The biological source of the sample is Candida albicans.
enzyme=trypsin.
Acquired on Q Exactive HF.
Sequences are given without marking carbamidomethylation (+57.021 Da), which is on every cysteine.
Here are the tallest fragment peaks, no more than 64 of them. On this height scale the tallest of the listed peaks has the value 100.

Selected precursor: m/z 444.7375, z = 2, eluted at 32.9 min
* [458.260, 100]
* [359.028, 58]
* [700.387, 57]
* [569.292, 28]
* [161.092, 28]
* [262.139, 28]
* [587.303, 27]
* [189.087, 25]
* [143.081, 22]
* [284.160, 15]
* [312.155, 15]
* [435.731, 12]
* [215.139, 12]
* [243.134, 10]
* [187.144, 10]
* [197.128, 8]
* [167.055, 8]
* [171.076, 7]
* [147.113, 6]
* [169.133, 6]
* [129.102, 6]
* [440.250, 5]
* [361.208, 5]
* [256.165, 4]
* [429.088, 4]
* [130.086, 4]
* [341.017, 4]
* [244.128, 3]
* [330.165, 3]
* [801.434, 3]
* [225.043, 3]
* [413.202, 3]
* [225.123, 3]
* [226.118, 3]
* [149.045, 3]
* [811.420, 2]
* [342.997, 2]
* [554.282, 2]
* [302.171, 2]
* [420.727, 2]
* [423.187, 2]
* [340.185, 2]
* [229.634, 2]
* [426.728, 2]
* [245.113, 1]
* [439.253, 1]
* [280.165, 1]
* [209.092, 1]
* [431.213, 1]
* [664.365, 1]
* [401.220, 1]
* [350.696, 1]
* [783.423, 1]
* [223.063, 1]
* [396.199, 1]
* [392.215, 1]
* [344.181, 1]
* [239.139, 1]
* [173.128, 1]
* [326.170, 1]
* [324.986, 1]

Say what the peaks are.
| m/z | ion |
|---|---|
| 129.10 | y1-H2O |
| 130.09 | y1-NH3 |
| 147.11 | y1 |
| 161.09 | a2 |
| 169.13 | int(PV-CO) |
| 171.08 | b2-H2O |
| 187.14 | int(TL-CO) |
| 189.09 | b2 |
| 197.13 | int(PV) |
| 215.14 | int(TL) |
| 225.12 | int(LE-H2O) |
| 229.63 | y4(2+) |
| 243.13 | int(LE) |
| 244.13 | y2-H2O |
| 245.11 | y2-NH3 |
| 262.14 | y2 |
| 284.16 | b3-H2O |
| 302.17 | b3 |
| 312.16 | int(PVD) |
| 326.17 | int(EPV) |
| 340.19 | int(LEP) |
| 344.18 | y3-NH3 |
| 350.70 | y6(2+) |
| 361.21 | y3 |
| 392.22 | y7-H2O(2+) |
| 401.22 | y7(2+) |
| 413.20 | b4-H2O |
| 431.21 | b4 |
| 435.73 | prec-H2O(2+) |
| 439.25 | int(LEPV) |
| 440.25 | y4-H2O |
| 458.26 | y4 |
| 569.29 | y5-H2O |
| 587.30 | y5 |
| 700.39 | y6 |
| 783.42 | y7-H2O |
| 801.43 | y7 |

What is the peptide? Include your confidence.
STLEPVDK (99%)

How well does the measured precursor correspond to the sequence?
From the calculated m/z, 444.7373, an error of +0.5 ppm follows.

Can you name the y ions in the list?
y1, y2, y3, y4, y5, y6 and y7.